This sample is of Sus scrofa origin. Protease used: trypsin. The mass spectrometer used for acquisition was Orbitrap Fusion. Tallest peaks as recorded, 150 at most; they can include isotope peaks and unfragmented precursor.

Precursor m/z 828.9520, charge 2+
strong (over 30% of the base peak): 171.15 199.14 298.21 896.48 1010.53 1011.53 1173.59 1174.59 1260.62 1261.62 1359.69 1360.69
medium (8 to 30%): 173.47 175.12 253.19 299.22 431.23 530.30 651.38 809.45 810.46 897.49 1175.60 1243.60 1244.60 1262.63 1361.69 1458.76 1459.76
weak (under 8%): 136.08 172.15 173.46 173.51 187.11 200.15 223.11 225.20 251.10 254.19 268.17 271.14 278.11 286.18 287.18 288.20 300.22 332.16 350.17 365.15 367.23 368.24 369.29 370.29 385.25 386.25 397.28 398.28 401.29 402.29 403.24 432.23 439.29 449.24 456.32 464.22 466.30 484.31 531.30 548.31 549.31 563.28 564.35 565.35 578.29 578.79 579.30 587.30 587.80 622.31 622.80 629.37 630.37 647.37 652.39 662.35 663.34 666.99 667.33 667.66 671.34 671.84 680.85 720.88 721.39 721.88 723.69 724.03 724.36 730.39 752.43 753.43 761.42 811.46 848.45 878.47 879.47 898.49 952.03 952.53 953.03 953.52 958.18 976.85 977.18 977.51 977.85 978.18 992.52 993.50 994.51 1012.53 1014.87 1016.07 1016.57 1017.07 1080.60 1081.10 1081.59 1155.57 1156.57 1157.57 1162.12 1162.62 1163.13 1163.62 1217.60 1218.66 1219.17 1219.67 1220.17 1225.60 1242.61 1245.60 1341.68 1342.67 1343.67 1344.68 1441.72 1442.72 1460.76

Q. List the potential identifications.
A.
1) VVVVSYNSGTSYLIR - 0.99

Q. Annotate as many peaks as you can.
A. 136.08 immonium Y | 171.15 a2+ | 172.15 a2+ 13C | 175.12 y1+ | 187.11 VS internal | 199.14 b2+ | 200.15 b2+ 13C | 223.11 SY-CO internal | 251.10 SY internal | 268.17 VVS-H2O internal | 278.11 YN internal | 286.18 VVS internal | 287.18 VVS internal 13C | 288.20 y2+ | 298.21 b3+ | 299.22 b3+ 13C | 300.22 b3+ 13C2 | 332.16 VSY-H2O internal | 350.17 VSY internal | 365.15 SYN internal | 369.29 a4+ | 370.29 a4+ 13C | 385.25 VVVS internal | 386.25 VVVS internal 13C | 397.28 b4+ | 398.28 b4+ 13C | 401.29 y3+ | 402.29 y3+ 13C | 449.24 VVSY internal | 456.32 a5+ | 464.22 VSYN internal | 466.30 b5-H2O+ | 484.31 b5+ | 564.35 y4+ | 565.35 y4+ 13C | 578.29 y10-H2O++ | 587.30 y10++ | 587.80 y10++ 13C | 629.37 b6-H2O+ | 630.37 b6-H2O+ 13C | 647.37 b6+ | 651.38 y5+ | 652.39 y5+ 13C | 671.34 y12-H2O++ | 671.84 y12-NH3++ | 720.88 y13-H2O++ | 752.43 y6+ | 753.43 y6+ 13C | 761.42 b7+ | 809.45 y7+ | 810.46 y7+ 13C | 811.46 y7+ 13C2 | 848.45 b8+ | 878.47 y8-H2O+ | 879.47 y8-H2O+ 13C | 896.48 y8+ | 897.49 y8+ 13C | 898.49 y8+ 13C2 | 992.52 y9-H2O+ | 993.50 y9-NH3+ | 994.51 y9-NH3+ 13C | 1010.53 y9+ | 1011.53 y9+ 13C | 1012.53 y9+ 13C2 | 1156.57 y10-NH3+ | 1157.57 y10-NH3+ 13C | 1173.59 y10+ | 1174.59 y10+ 13C | 1175.60 y10+ 13C2 | 1242.61 y11-H2O+ | 1243.60 y11-NH3+ | 1244.60 y11-NH3+ 13C | 1245.60 y11-NH3+ 13C2 | 1260.62 y11+ | 1261.62 y11+ 13C | 1262.63 y11+ 13C2 | 1341.68 y12-H2O+ | 1342.67 y12-NH3+ | 1343.67 y12-NH3+ 13C | 1344.68 y12-NH3+ 13C2 | 1359.69 y12+ | 1360.69 y12+ 13C | 1361.69 y12+ 13C2 | 1441.72 y13-NH3+ | 1442.72 y13-NH3+ 13C | 1458.76 y13+ | 1459.76 y13+ 13C | 1460.76 y13+ 13C2

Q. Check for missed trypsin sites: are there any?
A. None present.

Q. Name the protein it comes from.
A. Collagen alpha-5(VI) chain (COL6A5, A0A8D1H7U8), residues 1794 to 1808; number of other genes with the same peptide: 5.